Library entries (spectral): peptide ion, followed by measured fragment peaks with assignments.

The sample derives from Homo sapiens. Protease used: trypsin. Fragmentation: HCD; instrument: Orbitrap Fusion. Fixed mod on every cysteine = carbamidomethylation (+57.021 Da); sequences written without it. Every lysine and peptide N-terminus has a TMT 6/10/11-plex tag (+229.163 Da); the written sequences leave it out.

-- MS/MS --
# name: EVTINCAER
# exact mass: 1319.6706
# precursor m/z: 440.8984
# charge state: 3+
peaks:
110.071 | 56
133.043 | 8 "immonium C(cam)"
136.076 | 17
149.531 | 9
149.537 | 15
149.543 | 18
149.551 | 37
149.557 | 15
149.564 | 10
149.570 | 8
158.092 | 10 "y1-NH3"
169.133 | 10
173.460 | 24
175.119 | 60 "y1"
230.170 | 64 "intact tag"
246.156 | 9
248.181 | 32
248.653 | 9
259.136 | 11
268.141 | 8
288.203 | 7
304.161 | 18 "y2"
329.238 | 8
331.218 | 7 "a1"
339.208 | 8
343.254 | 7
359.213 | 39 "b1"
359.240 | 20
365.238 | 7
375.199 | 23 "y3"
376.276 | 51
426.234 | 7
430.286 | 14 "a2"
433.296 | 15
453.776 | 13
458.281 | 53 "b2"
471.277 | 8
475.343 | 12
487.303 | 12
490.319 | 7
496.300 | 8
499.345 | 7
505.318 | 13
515.304 | 18
517.309 | 26
531.334 | 9 "a3"
535.230 | 33 "y4"
535.276 | 19
541.319 | 50 "b3-H2O"
559.329 | 100 "b3"
583.332 | 7
584.351 | 7
588.351 | 9
589.389 | 16
609.310 | 9
632.247 | 37 "y5-NH3"
649.273 | 66 "y5"
660.241 | 13
672.414 | 15 "b4"
721.428 | 9
722.434 | 14
725.442 | 14
732.405 | 8
745.330 | 8 "y6-NH3"
Confidence: 0.99